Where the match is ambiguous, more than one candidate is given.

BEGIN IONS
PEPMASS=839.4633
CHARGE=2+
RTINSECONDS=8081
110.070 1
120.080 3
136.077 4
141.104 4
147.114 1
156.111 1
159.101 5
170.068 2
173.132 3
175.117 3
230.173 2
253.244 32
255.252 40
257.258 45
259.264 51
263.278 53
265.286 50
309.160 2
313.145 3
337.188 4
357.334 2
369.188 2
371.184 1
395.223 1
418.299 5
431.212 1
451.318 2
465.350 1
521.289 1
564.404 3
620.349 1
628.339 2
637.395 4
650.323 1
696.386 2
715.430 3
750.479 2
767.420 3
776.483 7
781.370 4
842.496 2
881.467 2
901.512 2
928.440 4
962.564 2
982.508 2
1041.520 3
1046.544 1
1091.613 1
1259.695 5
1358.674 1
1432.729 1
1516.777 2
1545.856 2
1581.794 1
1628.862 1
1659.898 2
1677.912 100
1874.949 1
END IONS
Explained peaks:
mz,ion
1677.912,parent
928.440,b5
637.395,y2
781.370,b4
1041.520,b6
120.080,imm. F
750.479,y3
451.318,y1
650.323,b3
521.289,b2
Proposed peptide: (tmtpro)-TDEMFLWK(tmtpro) - probable
Mods: a TMTpro tag on the N-terminus and a TMTpro tag on K8
Molecular formula: C66[13C]14H122N12[15N]4O20S
Calculated monoisotopic mass: 1676.9093 Da
Precursor error: +1.6 ppm
Explained intensity: 25%
Bonds covered: 6 of 7
Observed mass: 1676.912 Da
Residues whose order the peaks leave open: T1-D2
Probable co-eluting peptide: (tmtpro)-DLYANTVLSGGTTMYPGIADR (3+), giving y1 175.117, y6 628.339, b3 696.386, b4 767.420, b5 881.467, b6 982.508

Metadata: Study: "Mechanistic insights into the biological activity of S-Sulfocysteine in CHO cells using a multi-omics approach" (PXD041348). Sample origin: Cricetulus griseus. Sample conditions: run type: fraction series; strain: CHO-K1 GS; material: cells; extract: tryptic peptides, high pH reversed-phase fraction; fraction: fraction 3. Proteins were subjected to digestion with trypsin. The instrument was timsTOF Pro.